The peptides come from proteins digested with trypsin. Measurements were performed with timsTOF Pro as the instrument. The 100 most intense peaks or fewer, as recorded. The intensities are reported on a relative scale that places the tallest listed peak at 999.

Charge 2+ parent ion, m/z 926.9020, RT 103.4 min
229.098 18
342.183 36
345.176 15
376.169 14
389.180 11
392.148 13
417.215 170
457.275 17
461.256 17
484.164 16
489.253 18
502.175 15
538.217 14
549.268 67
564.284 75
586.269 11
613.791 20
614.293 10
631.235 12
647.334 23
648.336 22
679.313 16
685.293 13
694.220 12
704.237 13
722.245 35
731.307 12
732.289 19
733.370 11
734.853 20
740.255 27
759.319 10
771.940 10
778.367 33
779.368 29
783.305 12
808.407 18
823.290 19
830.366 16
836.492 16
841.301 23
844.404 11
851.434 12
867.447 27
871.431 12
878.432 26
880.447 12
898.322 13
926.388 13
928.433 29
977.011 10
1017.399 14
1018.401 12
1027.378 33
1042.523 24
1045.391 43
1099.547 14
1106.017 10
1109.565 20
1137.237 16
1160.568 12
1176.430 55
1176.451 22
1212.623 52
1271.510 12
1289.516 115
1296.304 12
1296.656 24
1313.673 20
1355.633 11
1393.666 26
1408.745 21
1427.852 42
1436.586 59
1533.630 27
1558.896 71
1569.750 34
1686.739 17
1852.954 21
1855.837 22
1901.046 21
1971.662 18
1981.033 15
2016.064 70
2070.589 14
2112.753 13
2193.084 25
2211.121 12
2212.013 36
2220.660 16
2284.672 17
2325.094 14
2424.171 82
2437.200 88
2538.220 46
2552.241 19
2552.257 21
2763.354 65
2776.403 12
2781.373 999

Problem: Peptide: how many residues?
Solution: Its length is 16 residues.

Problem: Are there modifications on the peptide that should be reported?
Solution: Yes. Reportable: carbamidomethylation on C4.

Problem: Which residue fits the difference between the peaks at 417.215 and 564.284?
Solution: The separation is 147.069, consistent with phenylalanine (F) at residue mass 147.068.

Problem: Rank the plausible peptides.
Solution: DTDC[+57.0215]TFTGFMLFPMIG
Confidence in the match: high, 99%

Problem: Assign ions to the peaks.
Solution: 342.183: int PMI; 376.169: int FPM; 417.215: y4; 489.253: int MLFP; 564.284: y5; 722.245: b6-H2O; 740.255: b6; 808.407: y7; 823.290: b7-H2O; 841.301: b7; 898.322: b8; 1017.399: a9; 1018.401: a9 isotope; 1027.378: b9-H2O; 1045.391: b9; 1176.430: b10; 1271.510: b11-H2O; 1289.516: b11; 1436.586: b12; 1533.630: b13

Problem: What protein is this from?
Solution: Complement component 1, q subcomponent, B chain (A0A8C2AB03, Cyprinus carpio), residues 284 to 299; the same sequence is also encoded elsewhere (other genes: 3).

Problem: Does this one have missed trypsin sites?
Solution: None were missed.

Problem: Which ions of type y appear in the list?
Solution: y4, y5 and y7.

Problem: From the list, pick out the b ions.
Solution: b6, b7, b8, b9, b10, b11, b12 and b13.